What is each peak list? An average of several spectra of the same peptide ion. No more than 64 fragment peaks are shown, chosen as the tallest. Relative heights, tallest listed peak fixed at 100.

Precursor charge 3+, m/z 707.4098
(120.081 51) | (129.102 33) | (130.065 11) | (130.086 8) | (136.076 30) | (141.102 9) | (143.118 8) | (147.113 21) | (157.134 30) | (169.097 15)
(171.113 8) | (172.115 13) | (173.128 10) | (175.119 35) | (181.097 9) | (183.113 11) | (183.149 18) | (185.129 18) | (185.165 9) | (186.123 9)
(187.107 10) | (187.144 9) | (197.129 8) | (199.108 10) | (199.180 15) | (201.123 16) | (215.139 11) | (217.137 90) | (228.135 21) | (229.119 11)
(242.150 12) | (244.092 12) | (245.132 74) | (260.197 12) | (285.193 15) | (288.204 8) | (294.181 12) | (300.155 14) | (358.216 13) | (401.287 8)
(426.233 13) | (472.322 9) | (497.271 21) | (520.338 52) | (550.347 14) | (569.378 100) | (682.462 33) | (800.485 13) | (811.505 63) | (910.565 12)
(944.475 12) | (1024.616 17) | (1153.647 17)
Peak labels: 141.102: PA-CO internal, 157.134: AL-CO internal, 169.097: PA internal, 171.113: PT-CO internal, 175.119: y(1), 181.097: PT-H2O internal, 185.129: AL internal, 187.144: TL-CO internal, 197.129: TL-H2O internal, 199.108: PT internal, 201.123: VE-CO internal, 215.139: TL internal, 217.137: a(2), 228.135: LN internal, 229.119: VE internal, 244.092: EN internal, 245.132: b(2), 285.193: y(5)++, 288.204: y(2), 358.216: b(3), 401.287: y(3), 426.233: PTLN internal, 472.322: y(4), 497.271: PTLNA internal, 569.378: y(5), 682.462: y(6), 811.505: y(7), 910.565: y(8), 1024.616: y(9), 1153.647: y(10)
Proposed sequence: MLIPTLNALENVELPALLR
Certainty: confident, 99%
Other possibilities: none
Mods: none
Elemental formula: C96H166N24O27S
Calculated monoisotopic mass: 2119.2075 Da
Explained intensity: 64%
Cleavages seen: 12 of 18
Species: Escherichia coli

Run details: Organism of origin: Escherichia coli. The technique used to fragment the peptides was HCD.